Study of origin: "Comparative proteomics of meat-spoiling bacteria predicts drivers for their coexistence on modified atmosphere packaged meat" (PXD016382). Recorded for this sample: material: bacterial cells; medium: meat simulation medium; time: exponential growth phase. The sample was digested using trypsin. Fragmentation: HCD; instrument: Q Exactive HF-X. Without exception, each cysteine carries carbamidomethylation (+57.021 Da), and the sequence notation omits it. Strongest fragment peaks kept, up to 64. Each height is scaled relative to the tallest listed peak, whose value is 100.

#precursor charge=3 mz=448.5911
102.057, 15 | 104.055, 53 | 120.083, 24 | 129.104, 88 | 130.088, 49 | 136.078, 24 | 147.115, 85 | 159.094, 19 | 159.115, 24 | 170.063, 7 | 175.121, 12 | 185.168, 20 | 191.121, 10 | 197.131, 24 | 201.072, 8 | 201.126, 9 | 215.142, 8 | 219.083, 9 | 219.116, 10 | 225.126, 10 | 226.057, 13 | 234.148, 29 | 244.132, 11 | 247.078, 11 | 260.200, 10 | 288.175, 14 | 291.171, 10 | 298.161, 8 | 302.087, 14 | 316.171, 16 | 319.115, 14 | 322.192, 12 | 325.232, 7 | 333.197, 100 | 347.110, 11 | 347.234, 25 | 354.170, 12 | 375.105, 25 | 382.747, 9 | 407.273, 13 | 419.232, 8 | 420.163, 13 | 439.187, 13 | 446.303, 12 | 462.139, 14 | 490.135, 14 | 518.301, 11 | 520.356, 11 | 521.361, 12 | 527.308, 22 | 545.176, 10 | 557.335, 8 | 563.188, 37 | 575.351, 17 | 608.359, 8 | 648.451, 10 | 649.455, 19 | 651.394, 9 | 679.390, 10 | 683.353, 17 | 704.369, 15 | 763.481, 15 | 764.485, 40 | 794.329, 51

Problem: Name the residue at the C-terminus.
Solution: It is lysine (K).

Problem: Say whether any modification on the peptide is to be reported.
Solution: Nope.

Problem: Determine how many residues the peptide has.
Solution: Its length is 13 residues.

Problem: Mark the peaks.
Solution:
y1: 147.115
y3: 291.171
y4: 419.232
y5: 518.301
y7: 704.369
b5: 527.308
y1-H2O: 129.104
y1-NH3: 130.088
E immonium: 102.057
M immonium: 104.055

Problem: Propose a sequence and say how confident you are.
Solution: KPGMLLGEVQSGK, 98%
Likely interfering peptide: MDKIFLK [z=2] - b2 247.078, y2 260.200, y3 407.273, y4 520.356, y5 648.451, y6 763.481